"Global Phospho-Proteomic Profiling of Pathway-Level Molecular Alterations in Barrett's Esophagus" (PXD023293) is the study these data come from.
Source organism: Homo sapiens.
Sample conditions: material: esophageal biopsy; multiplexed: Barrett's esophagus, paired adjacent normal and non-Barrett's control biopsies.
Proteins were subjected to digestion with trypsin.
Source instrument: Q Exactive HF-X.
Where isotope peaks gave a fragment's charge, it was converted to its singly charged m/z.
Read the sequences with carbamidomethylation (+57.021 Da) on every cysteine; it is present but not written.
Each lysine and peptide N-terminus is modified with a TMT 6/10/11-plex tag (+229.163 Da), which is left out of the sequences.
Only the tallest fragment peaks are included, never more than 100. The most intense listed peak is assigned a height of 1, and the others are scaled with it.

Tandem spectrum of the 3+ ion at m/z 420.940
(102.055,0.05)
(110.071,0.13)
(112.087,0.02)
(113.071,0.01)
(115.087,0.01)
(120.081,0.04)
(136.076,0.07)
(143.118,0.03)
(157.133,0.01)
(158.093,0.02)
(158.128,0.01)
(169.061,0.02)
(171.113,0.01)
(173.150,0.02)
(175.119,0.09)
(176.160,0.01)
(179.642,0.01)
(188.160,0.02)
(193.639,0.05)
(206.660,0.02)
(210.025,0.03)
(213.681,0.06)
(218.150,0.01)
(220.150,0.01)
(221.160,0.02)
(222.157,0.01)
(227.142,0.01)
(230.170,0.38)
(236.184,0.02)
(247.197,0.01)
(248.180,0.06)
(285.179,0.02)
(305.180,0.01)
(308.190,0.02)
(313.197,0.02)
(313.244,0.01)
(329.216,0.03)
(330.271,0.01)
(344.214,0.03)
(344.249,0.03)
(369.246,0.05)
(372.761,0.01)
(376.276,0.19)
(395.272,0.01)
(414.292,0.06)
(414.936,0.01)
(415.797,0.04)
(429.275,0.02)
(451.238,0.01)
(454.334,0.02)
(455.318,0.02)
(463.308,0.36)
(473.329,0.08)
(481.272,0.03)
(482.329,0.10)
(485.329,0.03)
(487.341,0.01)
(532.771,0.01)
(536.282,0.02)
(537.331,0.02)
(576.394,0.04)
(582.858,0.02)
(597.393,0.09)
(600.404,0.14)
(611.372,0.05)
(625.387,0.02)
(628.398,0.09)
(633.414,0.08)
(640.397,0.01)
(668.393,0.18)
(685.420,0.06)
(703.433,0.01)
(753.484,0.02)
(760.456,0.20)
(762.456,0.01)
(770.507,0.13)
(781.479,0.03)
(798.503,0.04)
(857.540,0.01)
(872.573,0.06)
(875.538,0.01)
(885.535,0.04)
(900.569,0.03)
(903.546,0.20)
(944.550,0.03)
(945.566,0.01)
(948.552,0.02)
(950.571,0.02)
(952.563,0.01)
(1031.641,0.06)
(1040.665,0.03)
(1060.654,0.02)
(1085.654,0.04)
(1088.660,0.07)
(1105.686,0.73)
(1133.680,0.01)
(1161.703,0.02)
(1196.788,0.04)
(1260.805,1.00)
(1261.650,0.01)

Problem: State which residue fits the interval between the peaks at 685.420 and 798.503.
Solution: Between the peaks lies a gap of 113.083, matching leucine or isoleucine (L/I), for which the residue mass is 113.084.

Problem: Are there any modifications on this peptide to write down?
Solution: No, none to report.

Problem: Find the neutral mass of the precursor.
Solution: 1259.798 Da, found by subtracting 1.00728 from the m/z and multiplying the difference by 3.

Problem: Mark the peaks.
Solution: {"376.276": "y1", "463.308": "y2", "576.394": "y3", "633.414": "y4", "762.456": "y5", "875.538": "y6", "193.639": "b1^2", "628.398": "b3", "685.420": "b4", "798.503": "b5", "885.535": "b6", "482.329": "b2-NH3", "611.372": "b3-NH3", "668.393": "b4-NH3", "781.479": "b5-NH3", "600.404": "a3", "770.507": "a5", "857.540": "a6", "414.936": "parent-H2O^3", "1260.805": "parent", "102.055": "immonium E", "112.087": "immonium R-NH3", "230.170": "intact tag"}

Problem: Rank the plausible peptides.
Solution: RLEGLSK - 0.99